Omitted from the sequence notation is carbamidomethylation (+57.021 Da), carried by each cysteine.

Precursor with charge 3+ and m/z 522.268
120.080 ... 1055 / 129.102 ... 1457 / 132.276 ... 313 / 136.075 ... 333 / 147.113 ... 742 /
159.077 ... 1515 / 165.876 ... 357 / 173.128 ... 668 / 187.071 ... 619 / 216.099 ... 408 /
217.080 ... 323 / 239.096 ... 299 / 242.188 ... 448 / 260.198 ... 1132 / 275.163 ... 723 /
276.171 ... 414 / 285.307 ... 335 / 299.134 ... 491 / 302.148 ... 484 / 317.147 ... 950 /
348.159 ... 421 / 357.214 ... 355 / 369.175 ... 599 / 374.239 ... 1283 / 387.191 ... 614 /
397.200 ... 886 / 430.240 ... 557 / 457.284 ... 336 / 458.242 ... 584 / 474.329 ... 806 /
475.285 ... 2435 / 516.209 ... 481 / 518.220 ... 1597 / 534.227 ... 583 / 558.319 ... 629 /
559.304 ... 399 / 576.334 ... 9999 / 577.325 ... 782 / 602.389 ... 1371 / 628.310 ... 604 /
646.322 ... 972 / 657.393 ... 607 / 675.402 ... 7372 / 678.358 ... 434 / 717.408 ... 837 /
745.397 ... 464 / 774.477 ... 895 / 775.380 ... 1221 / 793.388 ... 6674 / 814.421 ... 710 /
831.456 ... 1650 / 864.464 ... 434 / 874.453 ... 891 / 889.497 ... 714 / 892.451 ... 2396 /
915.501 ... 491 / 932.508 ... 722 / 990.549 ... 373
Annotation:
147.113,y1
260.198,y2
474.329,y4
602.389,y6
717.408,y7
831.456,y8
932.508,y9
187.071,b2
387.191,b4
534.227,b5
129.102,y1-H2O
242.188,y2-H2O
814.421,y8-NH3
458.242,y9-NH3++
369.175,b4-H2O
516.209,b5-H2O
159.077,a2
Rank 1: DASLM[Oxidation]VTNDGATILK
Probability: 0.99
Modified residues: oxidation on M5 | Chemical formula: C65H113N17O25S | Calculated mass: 1563.7814 Da | Explained intensity: 22% | Bonds covered: 10 of 14 | Protein match: T-complex protein 1 subunit beta (Cct2, Q5XIM9) | Location: 58-72 | Neutral mass: 1563.782 Da | Order not shown by the fragments: D1-A2, S3-L4, G10-A11, T12-I13
Probably co-isolated: FKGPFTDVVTTNLK (3+, m/z 522.96): b2 276.171, y3 374.239, y4 475.285, y5 576.334, y6 675.402, b6 678.358, y7 774.477, b7 793.388, y8 889.497, y9 990.549

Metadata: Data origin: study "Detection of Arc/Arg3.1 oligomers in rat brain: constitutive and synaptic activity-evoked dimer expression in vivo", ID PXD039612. The sample is from Rattus norvegicus. Proteolysis: trypsin. Which instrument and fragmentation? Orbitrap Exploris 480 and HCD.